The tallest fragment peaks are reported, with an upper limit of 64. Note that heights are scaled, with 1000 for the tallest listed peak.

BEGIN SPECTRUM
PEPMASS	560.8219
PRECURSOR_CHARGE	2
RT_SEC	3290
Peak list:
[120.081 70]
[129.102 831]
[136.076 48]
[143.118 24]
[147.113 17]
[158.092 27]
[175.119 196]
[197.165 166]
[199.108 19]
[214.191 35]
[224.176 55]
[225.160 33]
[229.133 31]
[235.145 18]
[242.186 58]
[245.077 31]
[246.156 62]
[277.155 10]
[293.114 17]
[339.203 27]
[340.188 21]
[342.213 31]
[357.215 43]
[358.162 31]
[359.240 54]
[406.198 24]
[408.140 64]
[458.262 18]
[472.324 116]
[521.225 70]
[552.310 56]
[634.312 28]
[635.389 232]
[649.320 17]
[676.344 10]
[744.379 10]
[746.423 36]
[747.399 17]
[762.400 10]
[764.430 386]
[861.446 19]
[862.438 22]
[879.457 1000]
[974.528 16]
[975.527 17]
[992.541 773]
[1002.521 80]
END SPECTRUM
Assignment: KLDEYLLAR [0.99]
PTMs: none
Elemental formula: C51H85N13O15
Matched intensity: 74%
Backbone bonds with an ion: 8 of 8
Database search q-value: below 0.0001
Assigned peaks: y7 at 879.457 | y8 at 992.541 | y6 at 764.430 | y5 at 635.389 | y1 at 175.119 | y4 at 472.324 | internal-LDEY at 521.225 | internal-DEY at 408.140 | y2 at 246.156 | b2 at 242.186 | precursor-NH3++ at 552.310 | b2-H2O at 224.176 | y3 at 359.240 | Y immonium at 136.076 | b3 at 357.215 | y6-H2O at 746.423 | a2 at 214.191 | b2-NH3 at 225.160 | internal-DE at 245.077 | internal-LDE at 358.162 | y2-NH3 at 229.133 | y3-NH3 at 342.213 | y1-NH3 at 158.092 | b3-H2O at 339.203 | internal-EYL at 406.198 | y7-NH3 at 862.438 | b3-NH3 at 340.188 | y7-H2O at 861.446 | y8-H2O iso1 at 975.527 | b5 at 649.320 | y6-NH3 at 747.399 | internal-EY at 293.114 | y8-H2O at 974.528 | b6 at 762.400 | internal-YL at 277.155

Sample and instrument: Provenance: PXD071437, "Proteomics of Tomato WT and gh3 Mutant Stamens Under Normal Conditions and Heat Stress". Sampled organism(s): Solanum lycopersicum. Sample details: strain: Micro-Tom; material: stamens from 10 mm floral buds. Digestion: trypsin. Instrument: Q Exactive.